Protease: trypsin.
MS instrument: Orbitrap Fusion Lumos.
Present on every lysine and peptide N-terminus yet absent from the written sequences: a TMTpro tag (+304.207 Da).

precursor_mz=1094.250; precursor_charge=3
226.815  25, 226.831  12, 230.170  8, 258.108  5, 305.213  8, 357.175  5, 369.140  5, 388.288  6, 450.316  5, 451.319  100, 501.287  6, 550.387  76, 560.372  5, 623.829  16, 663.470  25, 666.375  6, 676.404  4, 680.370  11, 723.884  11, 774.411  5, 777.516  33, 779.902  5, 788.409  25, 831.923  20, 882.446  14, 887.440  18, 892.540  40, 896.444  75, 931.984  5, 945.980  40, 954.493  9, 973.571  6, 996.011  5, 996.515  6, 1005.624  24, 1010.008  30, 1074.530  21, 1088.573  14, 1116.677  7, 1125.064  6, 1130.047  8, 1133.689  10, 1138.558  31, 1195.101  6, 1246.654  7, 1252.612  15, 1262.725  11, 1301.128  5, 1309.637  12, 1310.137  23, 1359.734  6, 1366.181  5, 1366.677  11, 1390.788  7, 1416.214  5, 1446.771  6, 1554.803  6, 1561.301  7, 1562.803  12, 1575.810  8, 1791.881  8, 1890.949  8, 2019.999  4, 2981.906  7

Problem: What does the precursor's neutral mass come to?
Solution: 3279.728 Da, from (m/z − 1.00728) × 3.

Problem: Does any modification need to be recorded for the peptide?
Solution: No.

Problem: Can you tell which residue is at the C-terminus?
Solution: Lysine, K.

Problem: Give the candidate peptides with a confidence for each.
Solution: TNREPVMNLSESEVQEQLDNLVK, probability 99%

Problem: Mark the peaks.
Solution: internal QE 258.108 | tag ion 305.213 | internal EVQ 357.175 | y1 451.319 | b6^2+ 501.287 | y2 550.387 | b8^2+ 623.829 | y3 663.470 | b3 676.404 | b9^2+ 680.370 | b10^2+ 723.884 | y4 777.516 | b11-NH3^2+ 779.902 | b11^2+ 788.409 | b12^2+ 831.923 | b13-H2O^2+ 887.440 | y5 892.540 | b13^2+ 896.444 | b14^2+ 945.980 | y6 1005.624 | b15^2+ 1010.008 | b16^2+ 1074.530 | precursor-NH3^3+ 1088.573 | b17-NH3^2+ 1130.047 | y7 1133.689 | b17^2+ 1138.558 | b18^2+ 1195.101 | b8 1246.654 | b19^2+ 1252.612 | y8 1262.725 | b20-NH3^2+ 1301.128 | b20^2+ 1309.637 | b20^2+ isotope 1310.137 | b9 1359.734 | b21^2+ 1366.181 | b21^2+ isotope 1366.677 | y9 1390.788 | b10 1446.771 | b11 1575.810 | b13 1791.881 | b14 1890.949